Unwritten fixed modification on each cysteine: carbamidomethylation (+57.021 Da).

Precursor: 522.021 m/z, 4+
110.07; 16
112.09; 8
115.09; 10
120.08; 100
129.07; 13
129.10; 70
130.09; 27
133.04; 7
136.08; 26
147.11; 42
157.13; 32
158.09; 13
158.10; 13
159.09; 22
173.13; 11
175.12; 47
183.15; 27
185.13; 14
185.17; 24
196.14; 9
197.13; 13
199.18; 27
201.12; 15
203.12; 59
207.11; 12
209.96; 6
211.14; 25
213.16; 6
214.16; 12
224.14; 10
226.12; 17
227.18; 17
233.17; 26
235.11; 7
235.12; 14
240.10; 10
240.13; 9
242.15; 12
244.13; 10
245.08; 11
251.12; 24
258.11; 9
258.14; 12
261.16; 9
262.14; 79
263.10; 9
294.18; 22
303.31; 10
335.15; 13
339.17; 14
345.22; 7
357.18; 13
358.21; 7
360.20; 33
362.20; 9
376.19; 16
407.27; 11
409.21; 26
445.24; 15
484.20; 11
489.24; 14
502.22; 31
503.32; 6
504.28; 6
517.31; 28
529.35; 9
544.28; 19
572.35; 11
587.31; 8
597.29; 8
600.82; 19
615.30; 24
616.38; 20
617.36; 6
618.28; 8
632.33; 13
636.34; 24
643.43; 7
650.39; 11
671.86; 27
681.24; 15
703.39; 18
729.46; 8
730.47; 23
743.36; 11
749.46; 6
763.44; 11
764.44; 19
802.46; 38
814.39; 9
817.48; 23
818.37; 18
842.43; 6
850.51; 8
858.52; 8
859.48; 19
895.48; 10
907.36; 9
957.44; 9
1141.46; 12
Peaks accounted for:
ion	m/z
y1	175.12
y4	360.20
y5	489.24
y6	618.28
y8	818.37
y10²⁺	544.28
y11²⁺	600.82
y12²⁺	636.34
y13²⁺	671.86
b2	258.14
b4	502.22
b5	615.30
b6	743.36
b7	814.39
y1-NH3	158.09
y9-NH3	957.44
b2-H2O	240.13
b4-H2O	484.20
b5-H2O	597.29
a5	587.31
R-NH3 immonium	112.09
Proposed peptides:
1. KEDELQAALLRAEEEGGAR, probability 0.99
Modifications: none
Molecular formula: C86H145N27O33
Theoretical neutral mass: 2084.0498 Da
Intensity explained: 20%
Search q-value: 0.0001
Species: Mus musculus
Residues whose order the peaks leave open: K1-E2, D3-E4, L10-R11, A12-E13, G16-A18

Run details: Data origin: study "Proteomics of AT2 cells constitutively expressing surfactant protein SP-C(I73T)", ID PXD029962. The origin of the sample is Mus musculus. Conditions of this sample: strain: C57BL/6J; material: isolated lung alveolar type 2 cells; genotype: Sftpc I73T knock-in (I73T/CreERT). Digest: trypsin. Instrument: Q Exactive HF; fragmentation: HCD.